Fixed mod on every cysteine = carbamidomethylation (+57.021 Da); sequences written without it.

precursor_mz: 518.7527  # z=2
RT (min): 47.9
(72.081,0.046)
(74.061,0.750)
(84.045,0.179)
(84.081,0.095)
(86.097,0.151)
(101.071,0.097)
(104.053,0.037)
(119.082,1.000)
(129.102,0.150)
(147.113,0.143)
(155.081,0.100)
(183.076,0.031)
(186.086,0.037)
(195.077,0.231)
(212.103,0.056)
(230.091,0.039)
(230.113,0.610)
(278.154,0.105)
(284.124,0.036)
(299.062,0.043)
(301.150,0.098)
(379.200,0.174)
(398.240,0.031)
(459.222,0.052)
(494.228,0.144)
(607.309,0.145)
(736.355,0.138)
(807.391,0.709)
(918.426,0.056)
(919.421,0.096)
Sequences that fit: {"TQAEIDTMK": "near certain, 99%"}
Monoisotopic mass: 1035.4907 Da
Matched intensity: 70%
Backbone bonds with an ion: 7 of 8
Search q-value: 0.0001
Peak assignments:
(72.081,0.046) <unassigned>
(74.061,0.750) <a_1+>
(84.045,0.179) <imm E-H2O>
(84.081,0.095) <imm K-NH3>
(86.097,0.151) <imm L/I>
(101.071,0.097) <imm Q>
(104.053,0.037) <imm M>
(119.082,1.000) <unassigned>
(129.102,0.150) <y_1-H2O+>
(147.113,0.143) <y_1+>
(155.081,0.100) <unassigned>
(183.076,0.031) <unassigned>
(186.086,0.037) <unassigned>
(195.077,0.231) <unassigned>
(212.103,0.056) <b_2-H2O+>
(230.091,0.039) <unassigned>
(230.113,0.610) <b_2+>
(278.154,0.105) <y_2+>
(284.124,0.036) <b_3-NH3+>
(299.062,0.043) <unassigned>
(301.150,0.098) <b_3+>
(379.200,0.174) <y_3+>
(398.240,0.031) <unassigned>
(459.222,0.052) <y_8-H2O++>
(494.228,0.144) <y_4+>
(607.309,0.145) <y_5+>
(736.355,0.138) <y_6+>
(807.391,0.709) <y_7+>
(918.426,0.056) <y_8-NH3+>
(919.421,0.096) <unassigned>

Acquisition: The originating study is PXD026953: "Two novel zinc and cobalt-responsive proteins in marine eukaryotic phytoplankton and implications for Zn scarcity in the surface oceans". The proteins had been digested by trypsin. What were the spectra measured on? Q Exactive.